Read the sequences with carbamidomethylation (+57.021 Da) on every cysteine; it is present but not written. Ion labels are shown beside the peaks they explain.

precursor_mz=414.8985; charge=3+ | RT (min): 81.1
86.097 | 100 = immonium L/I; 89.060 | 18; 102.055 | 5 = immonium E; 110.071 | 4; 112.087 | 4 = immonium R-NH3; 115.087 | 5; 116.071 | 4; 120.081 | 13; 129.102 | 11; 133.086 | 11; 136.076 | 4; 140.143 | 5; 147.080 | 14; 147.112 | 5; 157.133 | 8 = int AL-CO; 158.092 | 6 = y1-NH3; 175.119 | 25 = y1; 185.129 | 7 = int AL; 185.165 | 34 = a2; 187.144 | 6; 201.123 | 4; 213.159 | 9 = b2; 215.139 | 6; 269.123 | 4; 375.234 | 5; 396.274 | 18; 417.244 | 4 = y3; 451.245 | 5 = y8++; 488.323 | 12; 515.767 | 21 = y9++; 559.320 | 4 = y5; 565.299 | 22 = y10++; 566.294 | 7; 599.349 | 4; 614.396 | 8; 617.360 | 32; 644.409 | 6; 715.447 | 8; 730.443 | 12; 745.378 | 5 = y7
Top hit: LVERGEAALER
Confidence: 0.99
PTMs: none; Theoretical neutral mass: 1241.6728 Da; Precursor mass error: +0.7 ppm; Explained intensity: 53%; Backbone bonds with an ion: 7 of 10; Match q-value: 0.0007; Protein match: HBHA-like protein (MSMEG_0919, Q3I5Q7); Protein positions: 109-119

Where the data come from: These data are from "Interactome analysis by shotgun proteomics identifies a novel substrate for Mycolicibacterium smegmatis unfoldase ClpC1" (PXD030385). Sample organism: Mycolicibacterium smegmatis MC2 155. Conditions of this sample: strain: MC2155; treatment: anti-FLAG co-immunoprecipitation. Enzymatic digestion was performed using trypsin. Run on Q Exactive.